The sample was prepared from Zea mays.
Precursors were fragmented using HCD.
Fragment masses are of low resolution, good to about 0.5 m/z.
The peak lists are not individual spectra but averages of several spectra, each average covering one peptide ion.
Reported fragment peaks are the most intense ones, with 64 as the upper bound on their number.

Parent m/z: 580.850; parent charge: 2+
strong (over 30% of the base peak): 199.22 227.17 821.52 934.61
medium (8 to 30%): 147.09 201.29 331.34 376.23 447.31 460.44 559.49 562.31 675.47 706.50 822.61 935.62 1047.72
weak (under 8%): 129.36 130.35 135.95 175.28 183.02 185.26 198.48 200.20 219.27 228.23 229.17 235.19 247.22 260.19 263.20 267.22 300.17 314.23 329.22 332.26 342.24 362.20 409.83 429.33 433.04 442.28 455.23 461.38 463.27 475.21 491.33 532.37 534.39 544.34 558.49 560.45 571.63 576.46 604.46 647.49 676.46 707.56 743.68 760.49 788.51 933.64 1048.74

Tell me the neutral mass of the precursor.
The neutral mass is 1159.685 Da, from (m/z − 1.00728) × 2.

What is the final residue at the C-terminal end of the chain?
K (lysine).

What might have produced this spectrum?
1) LLLDFVEALK (prob. 99%)

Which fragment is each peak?
147.09 y(1) | 199.22 a(2) | 227.17 b(2) | 260.19 y(2) | 314.23 y(3)-NH3 | 331.34 y(3) | 442.28 y(4)-H2O | 455.23 b(4) | 460.44 y(4) | 461.38 y(4) 13C | 559.49 y(5) | 560.45 y(5) 13C | 706.50 y(6) | 707.56 y(6) 13C | 821.52 y(7) | 822.61 y(7) 13C | 934.61 y(8) | 935.62 y(8) 13C | 1047.72 y(9) | 1048.74 y(9) 13C

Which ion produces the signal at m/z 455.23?
Ion b(4) is the peak at m/z 455.23: the first 4 residues (LLLD), charge 1+.